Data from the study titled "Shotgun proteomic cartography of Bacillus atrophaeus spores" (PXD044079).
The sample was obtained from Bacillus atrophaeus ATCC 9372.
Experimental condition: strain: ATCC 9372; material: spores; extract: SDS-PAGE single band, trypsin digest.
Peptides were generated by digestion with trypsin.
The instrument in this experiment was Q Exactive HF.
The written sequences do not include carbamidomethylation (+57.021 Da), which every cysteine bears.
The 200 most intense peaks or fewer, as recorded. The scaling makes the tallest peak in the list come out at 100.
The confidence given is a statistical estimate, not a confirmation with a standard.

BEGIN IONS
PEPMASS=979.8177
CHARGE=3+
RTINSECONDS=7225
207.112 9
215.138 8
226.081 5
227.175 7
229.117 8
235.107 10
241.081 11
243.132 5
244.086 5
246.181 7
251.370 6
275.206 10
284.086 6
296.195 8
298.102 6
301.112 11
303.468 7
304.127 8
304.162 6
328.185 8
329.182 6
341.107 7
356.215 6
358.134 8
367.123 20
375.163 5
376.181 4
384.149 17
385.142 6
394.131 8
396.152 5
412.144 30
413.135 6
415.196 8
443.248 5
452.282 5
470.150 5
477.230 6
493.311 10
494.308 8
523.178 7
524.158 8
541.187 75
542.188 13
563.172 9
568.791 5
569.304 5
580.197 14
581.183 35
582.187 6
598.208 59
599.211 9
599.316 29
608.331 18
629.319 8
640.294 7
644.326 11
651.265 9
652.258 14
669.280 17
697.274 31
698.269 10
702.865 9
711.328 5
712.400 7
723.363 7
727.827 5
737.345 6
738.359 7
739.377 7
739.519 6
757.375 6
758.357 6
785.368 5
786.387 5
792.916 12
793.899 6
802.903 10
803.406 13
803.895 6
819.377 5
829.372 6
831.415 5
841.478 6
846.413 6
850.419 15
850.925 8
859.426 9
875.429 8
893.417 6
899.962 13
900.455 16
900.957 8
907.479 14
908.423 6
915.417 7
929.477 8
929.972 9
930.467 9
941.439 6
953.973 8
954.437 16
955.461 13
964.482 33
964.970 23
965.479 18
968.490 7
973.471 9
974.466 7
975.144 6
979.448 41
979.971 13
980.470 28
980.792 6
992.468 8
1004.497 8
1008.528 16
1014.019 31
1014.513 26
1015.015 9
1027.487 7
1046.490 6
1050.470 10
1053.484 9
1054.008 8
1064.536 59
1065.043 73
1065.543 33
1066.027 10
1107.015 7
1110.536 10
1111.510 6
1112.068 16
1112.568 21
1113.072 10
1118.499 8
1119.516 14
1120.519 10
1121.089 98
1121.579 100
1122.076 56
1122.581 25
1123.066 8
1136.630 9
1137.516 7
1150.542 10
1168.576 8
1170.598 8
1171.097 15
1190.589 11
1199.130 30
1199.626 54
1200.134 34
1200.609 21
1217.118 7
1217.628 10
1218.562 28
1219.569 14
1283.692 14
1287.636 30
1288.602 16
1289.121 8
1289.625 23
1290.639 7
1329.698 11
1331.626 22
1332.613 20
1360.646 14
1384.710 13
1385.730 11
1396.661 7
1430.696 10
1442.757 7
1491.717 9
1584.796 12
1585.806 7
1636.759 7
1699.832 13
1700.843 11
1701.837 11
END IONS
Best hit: [-17.0265]-QEGNEGVLTVEVDAETFKTALDDAFKK
How sure: confident, 99%
Calculated mass: 2936.4291 Da; Cleavages seen: 20 of 26; Protein: Trigger factor (tig, A0ABM5LZT8); Organism: Bacillus atrophaeus; Measured neutral mass: 2936.431 Da; Order taken from the database: Q1-E2, A14-T16, A20-L21, A24-F25
Explained peaks:
ion	m/z
int. LT	215.138
int. VE	229.117
b2	241.081
y2	275.206
b3	298.102
int. EGN	301.112
int. VEV	328.185
int. GNEG	358.134
a4	384.149
b4-H2O	394.131
b4	412.144
int. LTVE	443.248
y4	493.311
b5-H2O	523.178
b5-NH3	524.158
b5	541.187
b5 M+1	542.188
b6-H2O	580.197
b6-NH3	581.183
b6-NH3 M+1	582.187
b6	598.208
b6 M+1	599.211
y5	608.331
a7	669.280
b7	697.274
y6	723.363
y14²⁺	792.916
y15²⁺	850.419
y15²⁺ M+1	850.925
y16²⁺	899.962
y8	907.479
y17-H2O²⁺	955.461
y17²⁺	964.482
b10-H2O	992.468
y9	1008.528
y18²⁺	1014.019
y18²⁺ M+1	1014.513
y18²⁺ M+2	1015.015
y19²⁺	1064.536
y19²⁺ M+1	1065.043
y19²⁺ M+2	1065.543
y20-H2O²⁺	1112.068
y20-H2O²⁺ M+1	1112.568
y20-H2O²⁺ M+2	1113.072
y20²⁺	1121.089
y10	1136.630
y21²⁺	1170.598
y21²⁺ M+1	1171.097
y22²⁺	1199.130
y22²⁺ M+1	1199.626
y22²⁺ M+2	1200.134
y11	1283.692
y14	1584.796
y14 M+1	1585.806
y15	1699.832
y15 M+1	1700.843
y15 M+2	1701.837
Likely interfering peptide: ILELMAAVDEYIPTPER, 2+, precursor 980.52. Ions: b2 227.175, y2 304.162, b3 356.215, y6 712.400, b8 841.478, y8 1004.497, y11 1289.625